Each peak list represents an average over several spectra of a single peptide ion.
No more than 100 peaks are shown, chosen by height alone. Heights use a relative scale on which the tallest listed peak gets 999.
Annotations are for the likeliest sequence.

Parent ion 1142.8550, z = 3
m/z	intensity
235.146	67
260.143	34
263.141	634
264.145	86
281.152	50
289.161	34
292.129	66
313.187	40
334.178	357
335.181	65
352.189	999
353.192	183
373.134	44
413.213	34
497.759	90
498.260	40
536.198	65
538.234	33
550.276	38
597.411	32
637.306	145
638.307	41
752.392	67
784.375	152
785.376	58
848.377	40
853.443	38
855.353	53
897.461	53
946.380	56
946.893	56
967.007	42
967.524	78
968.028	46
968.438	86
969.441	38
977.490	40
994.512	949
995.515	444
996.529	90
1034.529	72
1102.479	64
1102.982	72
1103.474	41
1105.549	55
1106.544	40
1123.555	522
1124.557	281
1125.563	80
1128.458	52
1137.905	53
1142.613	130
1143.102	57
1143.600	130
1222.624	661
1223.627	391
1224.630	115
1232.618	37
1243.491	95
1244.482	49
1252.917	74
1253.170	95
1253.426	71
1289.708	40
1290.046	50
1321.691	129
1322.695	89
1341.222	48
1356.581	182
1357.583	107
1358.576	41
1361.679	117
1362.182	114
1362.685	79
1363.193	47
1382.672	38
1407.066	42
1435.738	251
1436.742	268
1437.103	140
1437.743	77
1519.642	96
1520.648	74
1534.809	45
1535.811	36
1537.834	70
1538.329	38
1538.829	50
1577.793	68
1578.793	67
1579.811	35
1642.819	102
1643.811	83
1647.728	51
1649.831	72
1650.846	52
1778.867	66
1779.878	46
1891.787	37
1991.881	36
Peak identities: y3 (289.161), y5 (550.276), y6 (637.306), y7 (784.375), y8 (897.461), y9 (994.512), y9²⁺ (497.759), y10 (1123.555), y11 (1222.624), y12 (1321.691), y13 (1436.742), b2 (260.143), b4 (538.234), b7 (855.353), b8 (968.438), b9 (1128.458), b10 (1243.491), b11 (1356.581), b12 (1519.642), b13 (1647.728), b15 (1891.787), b15²⁺ (946.380), y9-NH3 (977.490), y10-H2O (1105.549), YQ internal (292.129), QED internal (373.134), YQED internal (536.198), y9²⁺ isotope (498.260), y6 isotope (638.307), y7 isotope (785.376), b15²⁺ isotope (946.893), b8 isotope (969.441), y9 isotope (995.515), y9 2nd isotope (996.529), y10-H2O isotope (1106.544), y10 isotope (1124.557), y10 2nd isotope (1125.563), y11 isotope (1223.627), y11 2nd isotope (1224.630), b10 isotope (1244.482), y12 isotope (1322.695), b11 isotope (1357.583), b11 2nd isotope (1358.576), y13 isotope (1437.743), b12 isotope (1520.648)
Peptide: MKYDTSELC[Carbamidomethyl]DIYQEDVN[Deamidated]VVEPLFSNFGGR (near certain)
Cleavages seen: 20 of 28

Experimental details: Biological source: Escherichia coli. The method of fragmentation was HCD.